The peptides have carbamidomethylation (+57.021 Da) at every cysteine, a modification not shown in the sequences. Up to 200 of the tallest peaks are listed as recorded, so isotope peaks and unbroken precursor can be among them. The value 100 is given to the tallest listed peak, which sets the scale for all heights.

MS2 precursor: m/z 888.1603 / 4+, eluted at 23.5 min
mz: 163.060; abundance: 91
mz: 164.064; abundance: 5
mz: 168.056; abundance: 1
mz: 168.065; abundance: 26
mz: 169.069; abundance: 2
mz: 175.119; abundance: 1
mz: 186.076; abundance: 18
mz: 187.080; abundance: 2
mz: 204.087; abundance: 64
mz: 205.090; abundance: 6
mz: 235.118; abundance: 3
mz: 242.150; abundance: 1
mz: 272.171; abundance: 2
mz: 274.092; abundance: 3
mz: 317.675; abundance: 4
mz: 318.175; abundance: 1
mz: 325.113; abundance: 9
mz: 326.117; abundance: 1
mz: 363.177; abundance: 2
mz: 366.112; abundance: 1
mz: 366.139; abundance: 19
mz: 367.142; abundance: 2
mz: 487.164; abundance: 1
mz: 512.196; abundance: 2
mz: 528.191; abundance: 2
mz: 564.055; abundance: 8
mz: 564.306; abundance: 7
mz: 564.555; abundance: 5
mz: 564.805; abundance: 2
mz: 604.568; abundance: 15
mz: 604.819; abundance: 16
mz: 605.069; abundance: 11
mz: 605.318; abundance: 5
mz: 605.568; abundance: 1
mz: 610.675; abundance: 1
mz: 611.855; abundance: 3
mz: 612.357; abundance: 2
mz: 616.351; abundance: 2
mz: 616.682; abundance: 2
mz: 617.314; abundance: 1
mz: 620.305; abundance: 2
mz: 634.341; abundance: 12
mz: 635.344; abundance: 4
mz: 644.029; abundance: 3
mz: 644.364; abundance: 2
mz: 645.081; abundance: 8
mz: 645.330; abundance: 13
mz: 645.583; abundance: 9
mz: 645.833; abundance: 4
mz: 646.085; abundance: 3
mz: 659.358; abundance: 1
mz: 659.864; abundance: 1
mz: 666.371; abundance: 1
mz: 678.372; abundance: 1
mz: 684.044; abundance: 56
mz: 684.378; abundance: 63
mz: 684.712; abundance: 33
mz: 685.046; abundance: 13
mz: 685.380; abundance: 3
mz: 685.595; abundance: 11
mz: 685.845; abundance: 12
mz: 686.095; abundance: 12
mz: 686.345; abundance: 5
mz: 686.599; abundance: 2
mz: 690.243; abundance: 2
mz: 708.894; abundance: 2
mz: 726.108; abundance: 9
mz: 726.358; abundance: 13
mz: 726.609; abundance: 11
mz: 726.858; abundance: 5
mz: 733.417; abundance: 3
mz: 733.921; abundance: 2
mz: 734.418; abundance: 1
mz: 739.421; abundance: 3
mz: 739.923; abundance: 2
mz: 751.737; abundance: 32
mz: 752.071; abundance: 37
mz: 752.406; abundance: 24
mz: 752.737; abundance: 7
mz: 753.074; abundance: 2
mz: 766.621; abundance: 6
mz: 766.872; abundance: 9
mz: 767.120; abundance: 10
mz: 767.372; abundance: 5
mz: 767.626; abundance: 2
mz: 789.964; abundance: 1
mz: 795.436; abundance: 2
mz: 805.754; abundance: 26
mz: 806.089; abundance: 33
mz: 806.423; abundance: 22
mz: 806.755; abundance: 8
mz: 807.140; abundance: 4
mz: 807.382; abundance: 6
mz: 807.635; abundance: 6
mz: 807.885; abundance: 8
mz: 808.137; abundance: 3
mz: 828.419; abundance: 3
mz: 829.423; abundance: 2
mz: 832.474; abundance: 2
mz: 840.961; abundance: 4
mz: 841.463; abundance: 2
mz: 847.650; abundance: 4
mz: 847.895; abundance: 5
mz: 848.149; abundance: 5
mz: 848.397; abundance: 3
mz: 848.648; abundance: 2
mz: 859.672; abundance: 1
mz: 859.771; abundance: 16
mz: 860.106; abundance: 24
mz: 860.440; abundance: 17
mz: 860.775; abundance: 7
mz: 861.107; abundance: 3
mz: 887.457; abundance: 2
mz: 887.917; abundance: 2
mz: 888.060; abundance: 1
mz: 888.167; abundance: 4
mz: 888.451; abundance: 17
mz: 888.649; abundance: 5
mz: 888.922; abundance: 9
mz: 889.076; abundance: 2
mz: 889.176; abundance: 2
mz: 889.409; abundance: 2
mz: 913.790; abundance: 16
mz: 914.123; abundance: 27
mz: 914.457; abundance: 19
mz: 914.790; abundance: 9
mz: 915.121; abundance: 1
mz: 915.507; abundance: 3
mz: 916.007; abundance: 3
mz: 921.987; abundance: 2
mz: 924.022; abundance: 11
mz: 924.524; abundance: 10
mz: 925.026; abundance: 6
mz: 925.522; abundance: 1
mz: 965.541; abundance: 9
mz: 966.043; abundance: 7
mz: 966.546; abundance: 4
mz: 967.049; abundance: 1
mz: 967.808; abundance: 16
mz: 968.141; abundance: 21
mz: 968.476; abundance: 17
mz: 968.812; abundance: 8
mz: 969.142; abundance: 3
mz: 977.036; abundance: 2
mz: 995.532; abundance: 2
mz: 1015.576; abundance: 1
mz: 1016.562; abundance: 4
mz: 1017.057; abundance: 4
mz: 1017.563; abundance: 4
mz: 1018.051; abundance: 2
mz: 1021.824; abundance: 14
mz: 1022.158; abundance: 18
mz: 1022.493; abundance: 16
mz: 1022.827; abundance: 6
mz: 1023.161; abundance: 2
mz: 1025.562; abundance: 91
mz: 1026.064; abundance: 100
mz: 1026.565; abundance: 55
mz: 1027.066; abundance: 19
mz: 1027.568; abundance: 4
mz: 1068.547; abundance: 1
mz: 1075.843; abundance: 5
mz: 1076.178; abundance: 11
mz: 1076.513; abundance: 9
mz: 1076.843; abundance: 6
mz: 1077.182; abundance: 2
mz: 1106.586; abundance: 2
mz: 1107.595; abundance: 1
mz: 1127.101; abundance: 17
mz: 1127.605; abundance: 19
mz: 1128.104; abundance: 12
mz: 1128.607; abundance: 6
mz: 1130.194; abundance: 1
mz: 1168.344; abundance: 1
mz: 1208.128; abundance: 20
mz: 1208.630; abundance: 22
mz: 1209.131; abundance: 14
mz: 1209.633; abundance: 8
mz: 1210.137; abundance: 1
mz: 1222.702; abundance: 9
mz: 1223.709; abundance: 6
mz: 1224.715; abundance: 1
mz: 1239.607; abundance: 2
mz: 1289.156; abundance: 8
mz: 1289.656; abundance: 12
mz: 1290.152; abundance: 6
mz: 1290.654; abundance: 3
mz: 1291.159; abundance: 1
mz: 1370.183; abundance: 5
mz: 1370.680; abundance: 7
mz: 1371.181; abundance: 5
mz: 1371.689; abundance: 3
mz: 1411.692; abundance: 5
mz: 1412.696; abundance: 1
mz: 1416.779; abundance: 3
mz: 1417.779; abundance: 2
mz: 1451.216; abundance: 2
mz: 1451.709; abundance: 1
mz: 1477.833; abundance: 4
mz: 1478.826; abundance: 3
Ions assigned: 175.12: y1 +R, 272.17: y2 +P, 832.47: y7, 659.36: y11++, 1416.78: y12 +V, 708.89: y12++, 168.07: oxonium HexNAc-2H2O, 186.08: oxonium HexNAc-H2O, 204.09: oxonium HexNAc, 366.14: oxonium HexHexNAc, 528.19: oxonium Hex2HexNAc, 645.08: Y2++++, 685.60: Y3++++, 726.11: Y4++++, 766.62: Y5++++, 859.77: Y2+++, 913.79: Y3+++, 967.81: Y4+++, 1021.82: Y5+++, 1289.16: Y2++, 1370.18: Y3++, 1451.22: Y4++, 169.07: oxonium HexNAc-2H2O 13C, 187.08: oxonium HexNAc-H2O 13C, 205.09: oxonium HexNAc 13C, 367.14: oxonium HexHexNAc 13C, 645.33: Y2++++ 13C, 645.58: Y2++++ 13C2, 645.83: Y2++++ 13C3, 659.86: y11++ 13C, 685.85: Y3++++ 13C, 686.10: Y3++++ 13C2, 686.35: Y3++++ 13C3, 726.36: Y4++++ 13C, 726.61: Y4++++ 13C2, 726.86: Y4++++ 13C3, 766.87: Y5++++ 13C, 767.12: Y5++++ 13C2, 767.37: Y5++++ 13C3, 860.11: Y2+++ 13C, 860.44: Y2+++ 13C2, 860.78: Y2+++ 13C3, 914.12: Y3+++ 13C, 914.46: Y3+++ 13C2, 914.79: Y3+++ 13C3, 968.14: Y4+++ 13C, 968.48: Y4+++ 13C2, 968.81: Y4+++ 13C3, 1022.16: Y5+++ 13C, 1022.49: Y5+++ 13C2, 1022.83: Y5+++ 13C3, 1289.66: Y2++ 13C, 1290.15: Y2++ 13C2, 1290.65: Y2++ 13C3, 1370.68: Y3++ 13C, 1371.18: Y3++ 13C2, 1371.69: Y3++ 13C3, 1417.78: y12 13C, 1451.71: Y4++ 13C
Proposed peptide: APAGTDKNVNRSQSFAVRPR with an N-glycan of about 1378 Da, composition not settled, probability 0.90
Neutral mass: 3548.612 Da

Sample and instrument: Digest: trypsin. Fragmented by HCD.